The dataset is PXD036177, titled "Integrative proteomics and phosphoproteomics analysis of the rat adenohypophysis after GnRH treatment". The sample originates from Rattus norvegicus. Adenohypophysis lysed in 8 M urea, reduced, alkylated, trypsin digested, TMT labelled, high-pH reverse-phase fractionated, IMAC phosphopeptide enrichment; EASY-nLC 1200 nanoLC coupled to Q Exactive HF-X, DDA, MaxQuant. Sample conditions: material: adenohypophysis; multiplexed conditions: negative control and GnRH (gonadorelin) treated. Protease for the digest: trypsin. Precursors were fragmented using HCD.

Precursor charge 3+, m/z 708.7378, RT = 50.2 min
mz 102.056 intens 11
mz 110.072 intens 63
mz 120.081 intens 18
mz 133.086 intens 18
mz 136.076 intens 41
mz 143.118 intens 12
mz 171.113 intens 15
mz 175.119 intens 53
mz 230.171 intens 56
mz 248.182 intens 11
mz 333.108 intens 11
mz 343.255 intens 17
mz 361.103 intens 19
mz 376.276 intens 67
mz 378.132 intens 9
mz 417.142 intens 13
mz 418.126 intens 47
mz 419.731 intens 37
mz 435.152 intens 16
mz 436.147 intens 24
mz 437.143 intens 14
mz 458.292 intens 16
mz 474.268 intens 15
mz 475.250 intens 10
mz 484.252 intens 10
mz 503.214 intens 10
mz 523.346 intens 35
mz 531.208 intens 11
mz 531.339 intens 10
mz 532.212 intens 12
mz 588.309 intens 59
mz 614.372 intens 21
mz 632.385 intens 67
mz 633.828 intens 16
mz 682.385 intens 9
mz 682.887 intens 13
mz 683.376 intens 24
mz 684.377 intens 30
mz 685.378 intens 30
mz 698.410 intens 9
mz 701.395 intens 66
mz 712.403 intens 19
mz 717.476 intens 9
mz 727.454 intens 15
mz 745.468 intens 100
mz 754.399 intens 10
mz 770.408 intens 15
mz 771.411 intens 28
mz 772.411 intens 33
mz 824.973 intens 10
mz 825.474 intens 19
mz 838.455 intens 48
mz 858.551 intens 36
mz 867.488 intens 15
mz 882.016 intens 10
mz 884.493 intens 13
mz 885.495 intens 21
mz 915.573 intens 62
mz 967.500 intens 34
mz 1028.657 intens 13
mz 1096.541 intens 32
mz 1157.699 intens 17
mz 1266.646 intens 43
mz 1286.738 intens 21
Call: [+229.1629]-ISTTLIGLEEHLNALDR
Confidence: 0.99
Chemical formula: C90[13C]4H159N24[15N]O30
Calculated monoisotopic mass: 2123.1789 Da
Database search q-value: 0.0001
Source protein: Triokinase/FMN cyclase (Tkfc, Q4KLZ6)
Location: 381-397
Organism: Rattus norvegicus
Stretches of unproven order: S2-T3, A14-D16
Peak assignments:
- 102.056: immonium E
- 110.072: immonium H
- 143.118: internal-IG-CO
- 171.113: internal-IG
- 175.119: y1
- 230.171: intact tag
- 343.255: b1
- 419.731: y7(2+)
- 474.268: y4
- 475.250: y8-H2O(2+)
- 484.252: y8(2+)
- 531.339: b3
- 588.309: y5
- 614.372: b4-H2O
- 632.385: b4
- 633.828: y11(2+)
- 701.395: y6
- 712.403: b11(2+)
- 717.476: a5
- 727.454: b5-H2O
- 745.468: b5
- 838.455: y7
- 858.551: b6
- 915.573: b7
- 967.500: y8
- 1028.657: b8
- 1096.541: y9
- 1157.699: b9
- 1266.646: y11
- 1286.738: b10